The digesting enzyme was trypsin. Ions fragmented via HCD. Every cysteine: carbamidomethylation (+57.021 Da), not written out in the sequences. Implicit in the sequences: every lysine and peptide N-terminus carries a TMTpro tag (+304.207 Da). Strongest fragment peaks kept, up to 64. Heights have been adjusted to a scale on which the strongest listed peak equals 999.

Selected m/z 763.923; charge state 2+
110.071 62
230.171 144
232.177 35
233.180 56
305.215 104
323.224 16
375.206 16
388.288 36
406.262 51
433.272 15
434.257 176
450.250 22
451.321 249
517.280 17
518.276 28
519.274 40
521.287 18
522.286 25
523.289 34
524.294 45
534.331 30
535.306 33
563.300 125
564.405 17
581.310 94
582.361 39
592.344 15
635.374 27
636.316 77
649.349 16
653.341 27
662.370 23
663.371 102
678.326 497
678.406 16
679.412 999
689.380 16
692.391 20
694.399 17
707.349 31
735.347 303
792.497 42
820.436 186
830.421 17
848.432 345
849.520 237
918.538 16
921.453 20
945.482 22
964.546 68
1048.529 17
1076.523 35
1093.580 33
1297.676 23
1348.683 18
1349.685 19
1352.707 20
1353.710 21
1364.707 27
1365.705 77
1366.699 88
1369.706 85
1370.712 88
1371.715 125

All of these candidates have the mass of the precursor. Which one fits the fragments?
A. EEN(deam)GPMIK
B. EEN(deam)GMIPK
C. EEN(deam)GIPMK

C

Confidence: 0.99
Interpreted peaks: 679.412 y3, 678.326 b3, 848.432 b5, 735.347 b4, 451.321 y1, 849.520 y5, 820.436 a5, 434.257 b1, 563.300 b2, 305.215 whole tag, 964.546 y6, 406.262 a1, 792.497 y4, 582.361 y2, 1076.523 b7, 1093.580 y7, 535.306 a2, 707.349 a4, 945.482 b6, 830.421 b5-H2O, 1048.529 a7